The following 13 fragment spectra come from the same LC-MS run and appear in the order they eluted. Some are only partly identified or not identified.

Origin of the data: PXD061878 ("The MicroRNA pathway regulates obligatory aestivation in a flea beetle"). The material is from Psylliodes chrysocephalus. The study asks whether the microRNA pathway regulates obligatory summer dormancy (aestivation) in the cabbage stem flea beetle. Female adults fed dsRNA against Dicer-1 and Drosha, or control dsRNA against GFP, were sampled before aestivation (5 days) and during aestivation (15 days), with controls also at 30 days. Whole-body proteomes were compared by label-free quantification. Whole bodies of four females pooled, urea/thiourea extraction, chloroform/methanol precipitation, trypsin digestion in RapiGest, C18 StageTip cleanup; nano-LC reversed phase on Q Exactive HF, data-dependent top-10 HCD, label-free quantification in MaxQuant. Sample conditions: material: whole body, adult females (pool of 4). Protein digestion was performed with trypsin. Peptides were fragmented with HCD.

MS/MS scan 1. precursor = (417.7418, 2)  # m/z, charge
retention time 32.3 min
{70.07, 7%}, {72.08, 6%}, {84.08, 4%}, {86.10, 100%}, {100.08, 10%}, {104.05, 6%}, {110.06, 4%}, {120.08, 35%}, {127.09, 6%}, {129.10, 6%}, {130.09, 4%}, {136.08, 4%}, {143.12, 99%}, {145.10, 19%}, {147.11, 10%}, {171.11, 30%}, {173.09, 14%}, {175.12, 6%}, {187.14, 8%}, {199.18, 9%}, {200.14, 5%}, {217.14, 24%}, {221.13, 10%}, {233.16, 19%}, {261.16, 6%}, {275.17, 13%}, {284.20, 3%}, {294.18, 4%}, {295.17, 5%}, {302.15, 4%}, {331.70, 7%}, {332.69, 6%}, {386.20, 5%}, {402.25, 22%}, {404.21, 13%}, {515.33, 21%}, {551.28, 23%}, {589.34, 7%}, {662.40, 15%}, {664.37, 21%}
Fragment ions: 147.11 (y(1) +K), 275.17 (y(2) +Q), 404.21 (y(3) +Q[Deamidated]), 551.28 (y(4) +F), 664.37 (y(5) +L), 332.69 (y(5)²⁺), 171.11 (b(2) +VA), 284.20 (b(3) +L), 129.10 (y(1)-H2O), 130.09 (y(1)-NH3), 386.20 (y(3)-H2O), 143.12 (a(2)), 233.16 (internal LF-CO), 261.16 (internal LF), 72.08 (Imm-V), 84.08 (Imm-K-NH3), 86.10 (Imm-L/I), 120.08 (Imm-F)
Rank 1: VALFQ[Deamidated]QK (confidence 95%)
PTMs: deamidation on Q5
Theoretical neutral mass: 833.4647 Da
Explained intensity: 65%
Backbone bonds with an ion: 5 of 6
Order not fixed by the main ion series: V1-A2

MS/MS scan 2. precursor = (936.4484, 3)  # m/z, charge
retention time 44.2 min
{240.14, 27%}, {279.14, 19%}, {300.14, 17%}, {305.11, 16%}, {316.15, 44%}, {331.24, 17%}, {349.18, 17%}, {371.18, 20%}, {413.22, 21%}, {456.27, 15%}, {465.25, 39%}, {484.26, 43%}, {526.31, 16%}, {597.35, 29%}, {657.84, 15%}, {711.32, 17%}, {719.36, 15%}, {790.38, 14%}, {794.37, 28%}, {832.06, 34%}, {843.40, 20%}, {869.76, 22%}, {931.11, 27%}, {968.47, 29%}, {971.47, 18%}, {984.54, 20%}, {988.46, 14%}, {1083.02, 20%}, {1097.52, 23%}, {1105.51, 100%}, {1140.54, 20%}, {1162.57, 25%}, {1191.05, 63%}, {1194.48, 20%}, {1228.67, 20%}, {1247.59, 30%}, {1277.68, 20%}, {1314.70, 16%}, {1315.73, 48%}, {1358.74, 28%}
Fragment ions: 465.25 (y(4)), 711.32 (y(6) +MD), 988.46 (y(17)²⁺), 1105.51 (y(19)²⁺ +PH), 240.14 (b(3) +APA), 371.18 (b(4) +M), 484.26 (b(5) +L), 597.35 (b(6) +L), 1162.57 (b(21)-H2O²⁺), 456.27 (a(5)), 300.14 (internal PAM), 413.22 (internal PAML), 526.31 (internal PAMLL)
Rank 1: APAMLLPHESTVAHEQHFVMDFGNK picked at isotope +1 (confidence 85%)
PTMs: none
Theoretical neutral mass: 2805.3367 Da
Explained intensity: 37%
Backbone bonds with an ion: 7 of 24
Order not fixed by the main ion series: A1-A3, P7-H8, E9-V19, M20-D21, F22-K25

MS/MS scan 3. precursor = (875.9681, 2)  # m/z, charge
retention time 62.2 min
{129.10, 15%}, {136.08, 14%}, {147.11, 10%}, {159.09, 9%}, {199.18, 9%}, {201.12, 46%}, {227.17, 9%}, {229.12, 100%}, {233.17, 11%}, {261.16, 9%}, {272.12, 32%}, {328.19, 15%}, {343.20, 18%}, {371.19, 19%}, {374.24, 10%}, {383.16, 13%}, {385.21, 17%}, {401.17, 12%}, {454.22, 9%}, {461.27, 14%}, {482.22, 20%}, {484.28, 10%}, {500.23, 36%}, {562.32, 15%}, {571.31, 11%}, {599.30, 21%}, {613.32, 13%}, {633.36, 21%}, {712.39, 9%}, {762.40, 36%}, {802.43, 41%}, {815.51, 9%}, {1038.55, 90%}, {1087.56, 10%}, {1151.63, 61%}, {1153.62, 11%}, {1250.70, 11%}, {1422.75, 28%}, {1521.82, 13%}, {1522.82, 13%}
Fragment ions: 147.11 (y(1) +K), 374.24 (y(4) +GAV), 461.27 (y(5) +S), 562.32 (y(6) +T), 633.36 (y(7) +A), 762.40 (y(8) +E), 1038.55 (y(10) +YI), 1151.63 (y(11) +I), 1250.70 (y(12) +V), 1422.75 (y(14) +GD), 1521.82 (y(15) +V), 229.12 (b(2) +VE), 328.19 (b(3) +V), 385.21 (b(4) +G), 500.23 (b(5) +D), 599.30 (b(6) +V), 712.39 (b(7) +I), 129.10 (y(1)-H2O), 482.22 (b(5)-H2O), 201.12 (a(2)), 571.31 (a(6)), 272.12 (internal VGD), 371.19 (internal VGDV), 401.17 (internal EVGD), 136.08 (Imm-Y), 1522.82 (y(15) isotope)
Rank 1: VEVGDVIYIEATSGAVK picked at isotope +1 (confidence 99%)
PTMs: none
Theoretical neutral mass: 1748.9196 Da
Explained intensity: 79%
Backbone bonds with an ion: 12 of 16
Order not fixed by the main ion series: V1-E2, Y8-I9, G14-V16

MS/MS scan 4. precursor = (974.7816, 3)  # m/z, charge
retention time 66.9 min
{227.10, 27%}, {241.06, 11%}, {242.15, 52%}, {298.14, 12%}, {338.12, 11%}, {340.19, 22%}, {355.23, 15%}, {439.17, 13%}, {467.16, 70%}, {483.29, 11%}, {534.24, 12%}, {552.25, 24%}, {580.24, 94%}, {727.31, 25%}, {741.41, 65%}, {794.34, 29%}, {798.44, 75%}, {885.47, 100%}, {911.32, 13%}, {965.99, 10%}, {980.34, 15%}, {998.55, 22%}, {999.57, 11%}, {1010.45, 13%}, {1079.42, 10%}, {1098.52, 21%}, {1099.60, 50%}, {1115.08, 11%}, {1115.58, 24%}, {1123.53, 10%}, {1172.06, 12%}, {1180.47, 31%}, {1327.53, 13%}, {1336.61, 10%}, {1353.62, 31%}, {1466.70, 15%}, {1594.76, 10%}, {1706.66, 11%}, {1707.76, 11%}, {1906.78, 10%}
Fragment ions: 741.41 (y(7)), 798.44 (y(8) +G), 885.47 (y(9) +S), 998.55 (y(10) +I), 1099.60 (y(11) +T), 1098.52 (y(21)²⁺), 1172.06 (y(22)²⁺ +F), 241.06 (b(2) +C[Pyro-carbamidomethyl]P), 338.12 (b(3) +P), 467.16 (b(4) +E), 580.24 (b(5) +I), 727.31 (b(6) +F), 1706.66 (b(15)-H2O), 1906.78 (b(17)-H2O), 439.17 (a(4)), 552.25 (a(5)), 227.10 (internal PE), 340.19 (internal PEI)
Rank 1: C[Pyro-carbamidomethyl]PPEIFPAC[Carbamidomethyl]HNSEDSVTISGPPASIEK (confidence 40%)

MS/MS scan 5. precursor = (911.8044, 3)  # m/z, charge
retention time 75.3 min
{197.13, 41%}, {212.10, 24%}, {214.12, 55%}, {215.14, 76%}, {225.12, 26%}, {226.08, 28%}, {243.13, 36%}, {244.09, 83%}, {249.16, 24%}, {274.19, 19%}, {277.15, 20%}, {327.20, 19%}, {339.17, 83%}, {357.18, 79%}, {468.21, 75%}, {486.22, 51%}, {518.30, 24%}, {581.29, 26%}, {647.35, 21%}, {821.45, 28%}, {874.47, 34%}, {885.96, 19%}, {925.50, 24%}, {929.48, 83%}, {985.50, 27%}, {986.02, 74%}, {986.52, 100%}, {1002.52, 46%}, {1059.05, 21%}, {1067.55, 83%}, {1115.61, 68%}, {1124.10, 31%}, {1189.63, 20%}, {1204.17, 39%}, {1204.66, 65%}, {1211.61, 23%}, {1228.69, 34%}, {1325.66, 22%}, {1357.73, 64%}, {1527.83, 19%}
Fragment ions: 518.30 (y(4)), 647.35 (y(5) +E), 874.47 (y(7) +NL), 1002.52 (y(8) +Q), 1115.61 (y(9) +I), 1228.69 (y(10) +I), 1357.73 (y(11) +E), 1527.83 (y(13) +GI), 821.45 (y(14)²⁺ +N), 885.96 (y(15)²⁺ +E), 929.48 (y(16)²⁺ +S), 986.02 (y(17)²⁺ +L), 1067.55 (y(18)²⁺ +Y), 1124.10 (y(19)²⁺ +L), 243.13 (b(2) +EL), 357.18 (b(3) +N), 486.22 (b(4) +E), 985.50 (y(8)-NH3), 1059.05 (y(18)-NH3²⁺), 225.12 (b(2)-H2O), 339.17 (b(3)-H2O), 468.21 (b(4)-H2O), 581.29 (b(5)-H2O), 215.14 (a(2)), 226.08 (internal NE-H2O), 244.09 (internal NE), 249.16 (internal LY-CO), 277.15 (internal LY), 986.52 (y(17)²⁺ isotope)
Rank 1: ELNELYLSENGIEIIQNLEENKK picked at isotope +1 (confidence 99%)
PTMs: none
Theoretical neutral mass: 2731.3916 Da
Explained intensity: 80%
Backbone bonds with an ion: 16 of 22
Order not fixed by the main ion series: E1-L2, G11-I12, N17-L18, E20-K23

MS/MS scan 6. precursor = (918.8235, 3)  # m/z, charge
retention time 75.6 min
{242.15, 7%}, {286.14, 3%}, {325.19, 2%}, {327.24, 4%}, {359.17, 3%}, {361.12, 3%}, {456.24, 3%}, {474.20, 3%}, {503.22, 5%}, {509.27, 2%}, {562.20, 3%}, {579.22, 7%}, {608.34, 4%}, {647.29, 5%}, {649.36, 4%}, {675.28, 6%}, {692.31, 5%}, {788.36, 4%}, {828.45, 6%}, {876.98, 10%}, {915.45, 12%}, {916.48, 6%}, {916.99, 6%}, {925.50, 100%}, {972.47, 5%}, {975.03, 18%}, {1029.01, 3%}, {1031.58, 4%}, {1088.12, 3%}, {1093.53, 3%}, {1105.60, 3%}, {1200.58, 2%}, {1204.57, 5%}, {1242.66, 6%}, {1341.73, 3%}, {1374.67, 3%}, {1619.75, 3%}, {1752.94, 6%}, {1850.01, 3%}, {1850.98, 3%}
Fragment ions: 1105.60 (y(9)), 1242.66 (y(10) +H), 1341.73 (y(11) +V), 828.45 (y(15)²⁺), 1752.94 (y(16) +P), 876.98 (y(16)²⁺), 925.50 (y(17)²⁺ +P), 975.03 (y(18)²⁺ +V), 1031.58 (y(19)²⁺ +I), 1088.12 (y(20)²⁺ +L), 579.22 (b(5)), 692.31 (b(6) +L), 916.99 (y(17)-NH3²⁺), 562.20 (b(5)-NH3), 675.28 (b(6)-NH3), 788.36 (b(7)-NH3), 359.17 (internal NML), 361.12 (internal DNM), 456.24 (internal VNLE), 474.20 (internal DNML), 509.27 (internal PPGSGI)
Rank 1: AFDNMLIVPPGSGIVHQVNLEYLAR picked at isotope +1 (confidence 90%)
PTMs: none
Theoretical neutral mass: 2752.4371 Da
Explained intensity: 72%
Backbone bonds with an ion: 9 of 24
Order not fixed by the main ion series: A1-M5, G11-I14, Q17-R25

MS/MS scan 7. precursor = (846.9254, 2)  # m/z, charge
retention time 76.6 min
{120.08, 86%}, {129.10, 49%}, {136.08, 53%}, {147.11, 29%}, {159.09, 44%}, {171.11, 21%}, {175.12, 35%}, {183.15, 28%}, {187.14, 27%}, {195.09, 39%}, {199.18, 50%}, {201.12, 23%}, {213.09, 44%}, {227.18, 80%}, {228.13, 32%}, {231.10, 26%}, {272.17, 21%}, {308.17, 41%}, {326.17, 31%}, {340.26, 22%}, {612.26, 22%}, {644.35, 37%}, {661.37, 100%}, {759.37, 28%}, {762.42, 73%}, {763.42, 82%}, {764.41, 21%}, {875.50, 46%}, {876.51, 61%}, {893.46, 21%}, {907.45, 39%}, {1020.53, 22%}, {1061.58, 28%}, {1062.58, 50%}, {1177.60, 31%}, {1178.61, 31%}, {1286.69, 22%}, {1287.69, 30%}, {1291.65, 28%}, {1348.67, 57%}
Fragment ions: 175.12 (y(1) +R), 661.37 (y(5)), 762.42 (y(6) +T), 875.50 (y(7) +L), 1061.58 (y(8) +W), 1291.65 (y(10) +N[Deamidated]D), 1348.67 (y(11) +G), 231.10 (b(2) +ET), 644.35 (y(5)-NH3), 213.09 (b(2)-H2O), 326.17 (b(3)-H2O), 120.08 (Imm-F), 159.09 (Imm-W), 763.42 (y(6) isotope), 876.51 (y(7) isotope), 1062.58 (y(8) isotope)
Rank 1: ETLGN[Deamidated]DWLTPELFR picked at isotope +1 (confidence 45%) / ETLGNDWLTPELFR picked at isotope +2 (confidence 45%)
A deamidated peptide is hard to tell from a heavier isotope of the unmodified one.

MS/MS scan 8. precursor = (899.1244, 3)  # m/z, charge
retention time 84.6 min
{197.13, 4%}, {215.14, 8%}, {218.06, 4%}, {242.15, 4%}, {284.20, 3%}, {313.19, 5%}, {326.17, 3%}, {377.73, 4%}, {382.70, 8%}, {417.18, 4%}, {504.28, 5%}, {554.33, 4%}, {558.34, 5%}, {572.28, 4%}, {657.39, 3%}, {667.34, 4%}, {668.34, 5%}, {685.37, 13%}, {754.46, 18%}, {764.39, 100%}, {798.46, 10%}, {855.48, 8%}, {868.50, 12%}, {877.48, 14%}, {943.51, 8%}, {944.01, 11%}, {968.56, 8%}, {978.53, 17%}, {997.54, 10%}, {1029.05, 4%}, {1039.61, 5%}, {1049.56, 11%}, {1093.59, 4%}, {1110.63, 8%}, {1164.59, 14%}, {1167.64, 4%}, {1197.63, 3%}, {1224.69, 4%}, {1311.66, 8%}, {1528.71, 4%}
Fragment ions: 558.34 (y(5)), 754.46 (y(7) +PV), 377.73 (y(7)²⁺), 868.50 (y(8) +N), 997.54 (y(9) +E), 1110.63 (y(10) +L), 1029.05 (y(19)²⁺), 1093.59 (y(10)-NH3)
Rank 1: FVNFEEN[Deamidated]GFNGTIILENPVGNLVR picked at isotope +2 (confidence 45%) / FVNFEENGFN[Deamidated]GTIILENPVGNLVR picked at isotope +2 (confidence 40%)

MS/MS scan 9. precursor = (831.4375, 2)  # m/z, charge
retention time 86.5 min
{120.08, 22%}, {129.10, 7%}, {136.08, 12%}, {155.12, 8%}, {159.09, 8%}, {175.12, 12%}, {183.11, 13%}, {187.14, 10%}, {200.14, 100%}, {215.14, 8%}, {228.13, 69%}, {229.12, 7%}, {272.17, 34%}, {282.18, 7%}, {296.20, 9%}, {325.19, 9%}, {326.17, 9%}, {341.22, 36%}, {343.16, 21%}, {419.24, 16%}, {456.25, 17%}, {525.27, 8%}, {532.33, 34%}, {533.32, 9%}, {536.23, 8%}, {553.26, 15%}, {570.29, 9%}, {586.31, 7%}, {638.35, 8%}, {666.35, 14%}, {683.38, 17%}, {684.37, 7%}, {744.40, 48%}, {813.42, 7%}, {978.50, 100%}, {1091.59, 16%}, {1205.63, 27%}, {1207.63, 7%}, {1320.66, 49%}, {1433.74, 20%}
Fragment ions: 175.12 (y(1) +R), 272.17 (y(2) +P), 419.24 (y(3) +F), 532.33 (y(4) +L), 744.40 (y(6) +PD), 978.50 (y(8) +FS), 1091.59 (y(9) +L), 1205.63 (y(10) +N), 1320.66 (y(11) +D), 1433.74 (y(12) +L), 228.13 (b(2) +NL), 341.22 (b(3) +L), 456.25 (b(4) +D), 570.29 (b(5) +N), 683.38 (b(6) +L), 553.26 (b(5)-NH3), 666.35 (b(6)-NH3), 813.42 (b(7)-NH3), 200.14 (a(2)), 229.12 (internal LD), 326.17 (internal PDL), 343.16 (internal LDN), 120.08 (Imm-F)
Rank 1: NLLDNLFSPDLFPR picked at isotope +1 (confidence 99%)
PTMs: none
Theoretical neutral mass: 1659.8621 Da
Explained intensity: 83%
Backbone bonds with an ion: 10 of 13
Order not fixed by the main ion series: N1-L2, F7-S8, P9-D10

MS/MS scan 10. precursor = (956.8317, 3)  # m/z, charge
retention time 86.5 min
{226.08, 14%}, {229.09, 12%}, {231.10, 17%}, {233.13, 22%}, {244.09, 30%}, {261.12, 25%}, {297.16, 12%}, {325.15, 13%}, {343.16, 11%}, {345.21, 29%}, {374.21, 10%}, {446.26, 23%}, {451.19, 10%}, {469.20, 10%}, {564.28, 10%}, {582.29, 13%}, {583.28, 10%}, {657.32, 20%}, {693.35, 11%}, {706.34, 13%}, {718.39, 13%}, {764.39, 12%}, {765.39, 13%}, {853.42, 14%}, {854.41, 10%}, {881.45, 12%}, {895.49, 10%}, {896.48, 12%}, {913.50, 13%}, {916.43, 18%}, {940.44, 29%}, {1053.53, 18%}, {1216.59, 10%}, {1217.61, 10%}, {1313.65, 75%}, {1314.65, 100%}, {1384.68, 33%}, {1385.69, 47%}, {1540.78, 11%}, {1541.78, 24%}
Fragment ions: 345.21 (y(3) +PTK), 446.26 (y(4) +T), 706.34 (y(6) +ME), 940.44 (y(8) +SF), 1053.53 (y(9) +L), 1216.59 (y(10) +Y), 1313.65 (y(11) +P), 657.32 (y(11)²⁺), 1384.68 (y(12) +A), 1540.78 (y(14) +GV), 244.09 (b(2) +EN), 343.16 (b(3) +V), 913.50 (b(9)), 226.08 (b(2)-H2O), 325.15 (b(3)-H2O), 582.29 (b(6)-H2O), 895.49 (b(9)-H2O), 896.48 (b(9)-NH3), 229.09 (internal NN), 231.10 (internal ET), 233.13 (internal PY-CO), 261.12 (internal PY), 374.21 (internal PYL), 1314.65 (y(11) isotope), 1385.69 (y(12) isotope), 1541.78 (y(14) isotope)
Rank 1: ENVGSISILINNAGVAPYLSFMETPTK picked at isotope +3 (confidence 95%)
PTMs: none
Theoretical neutral mass: 2864.4630 Da
Explained intensity: 79%
Backbone bonds with an ion: 12 of 26
Order not fixed by the main ion series: E1-N2, G4-L9, I10-A13, G14-V15, S20-F21, M22-E23, P25-K27

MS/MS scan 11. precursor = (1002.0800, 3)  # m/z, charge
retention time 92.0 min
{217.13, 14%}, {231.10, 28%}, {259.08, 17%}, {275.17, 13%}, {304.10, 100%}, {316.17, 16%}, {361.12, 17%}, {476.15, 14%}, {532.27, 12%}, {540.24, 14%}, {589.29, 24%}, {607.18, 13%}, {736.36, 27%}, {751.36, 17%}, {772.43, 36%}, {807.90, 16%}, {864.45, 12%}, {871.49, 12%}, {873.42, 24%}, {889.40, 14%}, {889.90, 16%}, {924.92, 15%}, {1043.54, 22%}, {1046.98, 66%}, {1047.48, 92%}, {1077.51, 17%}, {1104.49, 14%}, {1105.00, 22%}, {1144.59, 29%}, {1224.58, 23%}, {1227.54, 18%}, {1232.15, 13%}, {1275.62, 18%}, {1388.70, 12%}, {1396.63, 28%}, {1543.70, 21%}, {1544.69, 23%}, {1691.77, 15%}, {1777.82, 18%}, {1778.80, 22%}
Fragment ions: 275.17 (y(2) +QK), 532.27 (y(5) +GAE), 589.29 (y(6) +G), 736.36 (y(7) +F), 873.42 (y(8) +H), 1077.51 (y(10) +GF), 1224.58 (y(11) +F), 1396.63 (y(13) +GD), 1543.70 (y(14) +F), 889.40 (y(16)²⁺ +SF), 924.92 (y(17)²⁺ +A), 1046.98 (y(19)²⁺ +PF), 1104.49 (y(20)²⁺ +D), 304.10 (b(3) +DGM), 607.18 (b(6) +MDG), 316.17 (internal PFA), 361.12 (internal MDGG), 889.90 (y(16)²⁺ isotope), 1047.48 (y(19)²⁺ isotope), 1105.00 (y(20)²⁺ isotope)
Rank 1: DGMMDGGMDPFASFFGDFGFHFGGAEQK picked at isotope +2 (confidence 99%)
PTMs: none
Theoretical neutral mass: 3001.2146 Da
Explained intensity: 61%
Backbone bonds with an ion: 15 of 27
Order not fixed by the main ion series: D1-M3, M4-G6, G7-M8, P10-F11, S13-F14, G16-D17, G19-F20, G24-E26, Q27-K28

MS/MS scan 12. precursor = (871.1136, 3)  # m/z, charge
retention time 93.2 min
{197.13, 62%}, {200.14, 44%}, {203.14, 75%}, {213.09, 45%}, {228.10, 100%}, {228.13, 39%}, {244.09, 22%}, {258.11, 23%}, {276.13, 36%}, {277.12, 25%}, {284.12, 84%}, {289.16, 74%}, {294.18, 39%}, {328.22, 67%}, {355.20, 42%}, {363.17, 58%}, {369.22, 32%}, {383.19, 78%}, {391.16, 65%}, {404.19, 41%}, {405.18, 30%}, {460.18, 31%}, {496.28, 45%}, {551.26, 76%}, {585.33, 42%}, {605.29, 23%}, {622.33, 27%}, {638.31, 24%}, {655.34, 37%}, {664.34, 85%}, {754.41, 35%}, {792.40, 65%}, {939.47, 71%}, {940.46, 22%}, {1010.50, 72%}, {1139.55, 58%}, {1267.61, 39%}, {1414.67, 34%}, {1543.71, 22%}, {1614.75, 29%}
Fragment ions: 203.14 (y(2) +LA), 585.33 (y(6)), 228.13 (b(2) +NI), 655.34 (b(6)), 754.41 (b(7) +V), 638.31 (b(6)-NH3), 200.14 (a(2))
Rank 1: NIAENLVEDGATLQMGIGSIPDAVLA (confidence 60%)

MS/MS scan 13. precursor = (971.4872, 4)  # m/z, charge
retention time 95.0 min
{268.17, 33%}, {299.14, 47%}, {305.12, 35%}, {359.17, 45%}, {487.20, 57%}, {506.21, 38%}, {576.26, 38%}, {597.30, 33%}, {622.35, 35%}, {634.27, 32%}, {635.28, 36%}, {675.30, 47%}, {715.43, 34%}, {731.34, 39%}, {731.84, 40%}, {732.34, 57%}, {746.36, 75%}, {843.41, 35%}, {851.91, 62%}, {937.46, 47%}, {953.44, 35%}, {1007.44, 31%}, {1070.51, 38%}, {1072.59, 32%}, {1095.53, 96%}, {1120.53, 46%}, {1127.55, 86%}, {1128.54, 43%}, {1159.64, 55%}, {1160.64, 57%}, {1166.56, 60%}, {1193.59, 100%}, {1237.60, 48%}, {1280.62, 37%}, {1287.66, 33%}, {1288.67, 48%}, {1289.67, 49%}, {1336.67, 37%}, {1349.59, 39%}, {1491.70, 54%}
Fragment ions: 622.35 (y(5)), 1193.59 (y(11)), 597.30 (y(11)²⁺), 1280.62 (y(12) +S), 746.36 (y(14)²⁺ +PN), 851.91 (y(16)²⁺ +PN), 635.28 (b(5)), 1007.44 (b(9)), 1120.53 (b(10) +I), 843.41 (y(16)-NH3²⁺), 299.14 (internal PNS)
Rank 1: WSPTYDVSAILTSIQSLLSDPNPNSPANSMAAQLYK picked at isotope +3 (confidence 60%)